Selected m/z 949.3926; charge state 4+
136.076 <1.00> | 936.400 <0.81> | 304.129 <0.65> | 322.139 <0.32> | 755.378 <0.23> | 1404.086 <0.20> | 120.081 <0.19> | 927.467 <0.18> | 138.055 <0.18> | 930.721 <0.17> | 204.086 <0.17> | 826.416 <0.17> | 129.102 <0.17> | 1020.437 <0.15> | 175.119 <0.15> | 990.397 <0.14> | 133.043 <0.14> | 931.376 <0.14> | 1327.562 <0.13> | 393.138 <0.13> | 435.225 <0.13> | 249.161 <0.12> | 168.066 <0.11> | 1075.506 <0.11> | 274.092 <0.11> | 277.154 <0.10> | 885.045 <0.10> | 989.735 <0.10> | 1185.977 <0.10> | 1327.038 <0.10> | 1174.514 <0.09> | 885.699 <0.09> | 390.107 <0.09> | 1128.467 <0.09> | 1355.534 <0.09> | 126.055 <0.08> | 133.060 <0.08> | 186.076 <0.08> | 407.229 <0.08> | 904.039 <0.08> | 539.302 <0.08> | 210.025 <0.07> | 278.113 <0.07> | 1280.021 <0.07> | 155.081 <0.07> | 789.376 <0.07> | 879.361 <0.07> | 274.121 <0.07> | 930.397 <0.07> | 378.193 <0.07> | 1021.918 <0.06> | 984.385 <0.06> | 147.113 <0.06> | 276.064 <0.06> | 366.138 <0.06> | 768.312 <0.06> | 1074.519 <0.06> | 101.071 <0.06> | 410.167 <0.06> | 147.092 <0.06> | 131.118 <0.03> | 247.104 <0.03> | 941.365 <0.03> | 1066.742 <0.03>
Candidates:
1) GTYLYNDC[Carbamidomethyl]PGPGQDTDC[Carbamidomethyl]REC[Carbamidomethyl]ESGSFTASENHLR at M+1	0.80
2) GTYLYN[Deamidated]DC[Carbamidomethyl]PGPGQDTDC[Carbamidomethyl]REC[Carbamidomethyl]ESGSFTASENHLR	0.10
Protein: Tumor necrosis factor receptor superfamily member 1A (TNFRSF1A, P19438); Organism: Homo sapiens
Assignments (first sequence):
- 175.119: y1
- 539.302: y4
- 755.378: y6
- 378.193: y6++
- 826.416: y7
- 927.467: y8
- 1074.519: y9
- 1020.437: y17++
- 1128.467: y19++
- 1185.977: y20++
- 1327.038: y23++
- 885.045: y23+++
- 904.039: y24+++
- 1404.086: y25++
- 936.400: y25+++
- 989.735: y26+++
- 322.139: b3
- 435.225: b4
- 304.129: b3-H2O
- 407.229: a4
- 155.081: int PG
- 249.161: int YL-CO
- 276.064: int DC[Carbamidomethyl]
- 277.154: int YL
- 278.113: int YN
- 390.107: int NDC[Carbamidomethyl]
- 393.138: int YND
- 101.071: imm. Q
- 120.081: imm. F
- 133.043: imm. C(cam)
- 136.076: imm. Y

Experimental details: Origin (species): Homo sapiens. Proteolysis was carried out with trypsin. The technique used to fragment the peptides was HCD.